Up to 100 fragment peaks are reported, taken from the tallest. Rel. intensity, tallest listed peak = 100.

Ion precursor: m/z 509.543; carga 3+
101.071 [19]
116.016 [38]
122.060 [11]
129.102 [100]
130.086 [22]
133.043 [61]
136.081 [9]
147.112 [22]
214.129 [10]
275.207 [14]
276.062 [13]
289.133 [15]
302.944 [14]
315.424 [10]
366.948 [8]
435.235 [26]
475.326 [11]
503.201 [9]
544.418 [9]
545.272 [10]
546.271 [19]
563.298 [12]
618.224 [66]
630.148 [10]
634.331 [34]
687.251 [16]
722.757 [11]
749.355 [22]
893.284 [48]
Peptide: GREC[Carbamidomethyl]DC[Carbamidomethyl]DAQC[Carbamidomethyl]KK
Conf.: high
Calculated mass: 1525.6072 Da; Bond coverage: 9 of 11; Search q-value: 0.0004; From protein: Proteoglycan 4 (PRG4, Q92954); Position in protein: 81-92; Protein's organism: Homo sapiens; Measured neutral mass: 1525.607 Da; Residues whose order the peaks leave open: G1-R2, E3-C4
Peak annotations: y1 at 147.112; y2 at 275.207; y3 at 435.235; y4 at 563.298; y5 at 634.331; y6 at 749.355; b2 at 214.129; b4 at 503.201; b5 at 618.224; b7 at 893.284; y1-18 at 129.102; y1-17 at 130.086; y4-17 at 546.271; internal C[Carbamidomethyl]D at 276.062; internal C[Carbamidomethyl]K at 289.133; imm(Q) at 101.071; imm(C(cam)) at 133.043

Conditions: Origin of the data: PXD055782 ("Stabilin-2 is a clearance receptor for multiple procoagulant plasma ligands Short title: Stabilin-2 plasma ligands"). This sample is of Homo sapiens origin. Recorded for this sample: material: cultured cells incubated with human plasma; treatment: human plasma and biotin (TurboID proximity labeling); extract: streptavidin pull-down of biotinylated proteins. The peptides result from digestion with trypsin. MS instrument: Q Exactive | fragmentation: HCD.